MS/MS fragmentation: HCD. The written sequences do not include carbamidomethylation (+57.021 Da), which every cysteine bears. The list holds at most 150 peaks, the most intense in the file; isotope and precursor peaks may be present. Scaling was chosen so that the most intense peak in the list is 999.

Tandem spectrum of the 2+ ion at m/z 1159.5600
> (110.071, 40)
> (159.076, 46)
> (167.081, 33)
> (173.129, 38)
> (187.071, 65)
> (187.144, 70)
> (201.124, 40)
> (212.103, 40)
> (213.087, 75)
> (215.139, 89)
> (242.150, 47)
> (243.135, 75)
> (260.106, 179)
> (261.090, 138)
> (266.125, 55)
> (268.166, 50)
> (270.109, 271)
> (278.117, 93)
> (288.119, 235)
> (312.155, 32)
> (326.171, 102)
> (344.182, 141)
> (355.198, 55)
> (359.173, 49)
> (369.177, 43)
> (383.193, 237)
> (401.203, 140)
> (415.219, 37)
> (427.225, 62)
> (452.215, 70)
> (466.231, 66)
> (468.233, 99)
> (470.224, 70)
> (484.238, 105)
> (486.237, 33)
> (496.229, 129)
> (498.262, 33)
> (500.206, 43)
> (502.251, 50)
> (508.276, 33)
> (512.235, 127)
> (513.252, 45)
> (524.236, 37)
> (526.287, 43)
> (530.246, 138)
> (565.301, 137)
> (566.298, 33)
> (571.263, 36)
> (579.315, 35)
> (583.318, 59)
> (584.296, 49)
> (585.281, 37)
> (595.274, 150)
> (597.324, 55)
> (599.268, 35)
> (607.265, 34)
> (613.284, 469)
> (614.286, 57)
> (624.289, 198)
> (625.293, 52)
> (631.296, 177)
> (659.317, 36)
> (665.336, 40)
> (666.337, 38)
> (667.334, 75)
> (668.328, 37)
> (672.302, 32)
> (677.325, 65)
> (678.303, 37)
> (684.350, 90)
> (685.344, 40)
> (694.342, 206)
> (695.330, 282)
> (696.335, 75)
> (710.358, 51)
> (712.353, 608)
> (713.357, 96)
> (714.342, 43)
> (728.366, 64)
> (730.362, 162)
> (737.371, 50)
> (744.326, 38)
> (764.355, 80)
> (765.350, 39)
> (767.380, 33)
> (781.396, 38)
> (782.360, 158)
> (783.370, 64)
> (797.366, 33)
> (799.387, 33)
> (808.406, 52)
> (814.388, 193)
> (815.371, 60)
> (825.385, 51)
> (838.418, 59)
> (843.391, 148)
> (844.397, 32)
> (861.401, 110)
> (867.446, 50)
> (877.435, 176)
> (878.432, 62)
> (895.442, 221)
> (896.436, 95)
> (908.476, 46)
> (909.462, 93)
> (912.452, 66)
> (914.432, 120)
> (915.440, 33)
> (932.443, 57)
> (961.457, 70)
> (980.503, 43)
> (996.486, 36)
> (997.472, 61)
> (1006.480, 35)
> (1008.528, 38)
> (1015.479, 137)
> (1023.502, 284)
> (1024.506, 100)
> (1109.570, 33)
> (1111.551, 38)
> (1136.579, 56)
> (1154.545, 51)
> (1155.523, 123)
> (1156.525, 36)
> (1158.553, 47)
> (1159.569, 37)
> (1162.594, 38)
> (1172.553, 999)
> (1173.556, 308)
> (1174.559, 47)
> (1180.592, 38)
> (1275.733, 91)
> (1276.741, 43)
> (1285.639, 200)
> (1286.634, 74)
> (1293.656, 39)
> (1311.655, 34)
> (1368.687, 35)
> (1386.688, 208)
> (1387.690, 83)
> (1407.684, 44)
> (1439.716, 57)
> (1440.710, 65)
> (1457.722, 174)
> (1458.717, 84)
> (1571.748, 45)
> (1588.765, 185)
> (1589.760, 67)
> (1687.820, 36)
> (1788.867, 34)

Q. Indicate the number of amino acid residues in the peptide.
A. 21 amino acid residues.

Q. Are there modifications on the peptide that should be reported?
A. Nope.

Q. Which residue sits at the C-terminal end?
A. M = methionine.

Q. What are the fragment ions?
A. y2 +QM = 278.12 | y6 = 677.33 | y7 +H = 814.39 | y8 +F = 961.46 | y10 +PN = 1172.55 | y11 +L = 1285.64 | y12 +T = 1386.69 | y13 +A = 1457.72 | y14 +M = 1588.77 | y15 +V = 1687.82 | y16 +T = 1788.87 | b2 +DA = 187.07 | b3 +T = 288.12 | b4 +L = 401.20 | b5 +E = 530.25 | b6 +T = 631.30 | b7 +V = 730.36 | b8 +M = 861.40 | b9 +A = 932.44 | y2-H2O = 260.11 | y2-NH3 = 261.09 | y6-H2O = 659.32 | y7-NH3 = 797.37 | y10-H2O = 1154.55 | y10-NH3 = 1155.52 | y13-H2O = 1439.72 | y14-NH3 = 1571.75 | b3-H2O = 270.11 | b4-H2O = 383.19 | b5-H2O = 512.24 | b6-H2O = 613.28 | b7-H2O = 712.35 | b8-H2O = 843.39 | b9-H2O = 914.43 | b10-H2O = 1015.48 | a2 = 159.08 | a5 = 502.25 | precursor²⁺ = 1159.57 | int(TV-CO) = 173.13 | int(TL-CO) = 187.14 | int(TV) = 201.12 | int(PN) = 212.10 | int(TL) = 215.14 | int(LQ) = 242.15 | int(LE) = 243.14 | int(HQ) = 266.13 | int(TLE-H2O) = 326.17 | int(TLE) = 344.18 | int(PNF) = 359.17 | int(ATLE) = 415.22 | int(PNFH) = 496.23 | int(PNFHQ) = 624.29 | int(PNFHQA) = 695.33 | Imm-H = 110.07 | b6-H2O 13C = 614.29 | int(PNFHQ) 13C = 625.29 | int(PNFHQA) 13C = 696.34 | b7-H2O 13C = 713.36 | b8-H2O 13C = 844.40 | b9-H2O 13C = 915.44 | y10-NH3 13C = 1156.53 | y10 13C = 1173.56 | y10 13C2 = 1174.56 | y11 13C = 1286.63 | y12 13C = 1387.69 | y13-H2O 13C = 1440.71 | y13 13C = 1458.72 | y14 13C = 1589.76

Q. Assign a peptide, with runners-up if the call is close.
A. DATLETVMATLPNFHQASLQM, almost certain

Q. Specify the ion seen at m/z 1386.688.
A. m/z 1386.688 is assigned as y12, that is, the last 12 residues (TLPNFHQASLQM), charge 1+.

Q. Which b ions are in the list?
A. b2, b3, b4, b5, b6, b7, b8 and b9.

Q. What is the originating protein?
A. Polyunsaturated fatty acid lipoxygenase ALOX15 (ALOX15, P16050), residues 570 to 590.

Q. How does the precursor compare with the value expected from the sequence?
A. Compared with the calculated m/z (1159.5614), the error amounts to -1.2 ppm.